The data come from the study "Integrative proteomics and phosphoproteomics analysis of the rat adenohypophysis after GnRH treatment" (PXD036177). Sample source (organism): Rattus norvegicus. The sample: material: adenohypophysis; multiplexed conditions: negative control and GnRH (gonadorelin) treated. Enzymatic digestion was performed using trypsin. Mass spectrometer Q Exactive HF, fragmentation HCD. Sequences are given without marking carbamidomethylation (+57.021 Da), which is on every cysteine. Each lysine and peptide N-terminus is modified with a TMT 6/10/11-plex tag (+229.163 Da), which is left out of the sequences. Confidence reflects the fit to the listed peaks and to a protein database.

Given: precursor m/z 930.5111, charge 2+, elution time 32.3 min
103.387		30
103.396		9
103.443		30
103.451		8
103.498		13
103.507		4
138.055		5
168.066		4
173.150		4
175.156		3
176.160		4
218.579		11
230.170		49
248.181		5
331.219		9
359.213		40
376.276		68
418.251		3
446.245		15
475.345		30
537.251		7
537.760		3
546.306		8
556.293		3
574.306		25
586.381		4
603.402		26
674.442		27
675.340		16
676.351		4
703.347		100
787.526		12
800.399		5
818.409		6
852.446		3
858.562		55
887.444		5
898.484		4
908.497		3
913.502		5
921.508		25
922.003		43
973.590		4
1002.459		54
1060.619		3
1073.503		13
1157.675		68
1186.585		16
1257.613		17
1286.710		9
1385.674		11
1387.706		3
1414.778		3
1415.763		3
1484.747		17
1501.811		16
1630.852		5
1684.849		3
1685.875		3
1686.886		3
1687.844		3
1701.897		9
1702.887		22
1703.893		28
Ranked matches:
#1 ESQEPSDALAQVK, probability 99%
PTMs: only the fixed ones | Bond coverage: 12 of 12 | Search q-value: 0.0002 | Measured neutral mass: 1859.008 Da | Residues the ladder does not order: none
Ion assignments: 376.276 (y1 +K); 475.345 (y2 +V); 603.402 (y3 +Q); 674.442 (y4 +A); 787.526 (y5 +L); 858.562 (y6 +A); 973.590 (y7 +D); 1060.619 (y8 +S); 1157.675 (y9 +P); 1286.710 (y10 +E); 1414.778 (y11 +Q); 1501.811 (y12 +S); 359.213 (b1 +E); 446.245 (b2 +S); 574.306 (b3 +Q); 703.347 (b4 +E); 800.399 (b5 +P); 1002.459 (b7 +SD); 1073.503 (b8 +A); 1186.585 (b9 +L); 1257.613 (b10 +A); 1385.674 (b11 +Q); 1484.747 (b12 +V); 586.381 (y3-NH3); 556.293 (b3-H2O); 331.219 (a1); 418.251 (a2); 546.306 (a3); 921.508 (precursor-H2O^2); 922.003 (precursor-NH3^2); 230.170 (tag ion)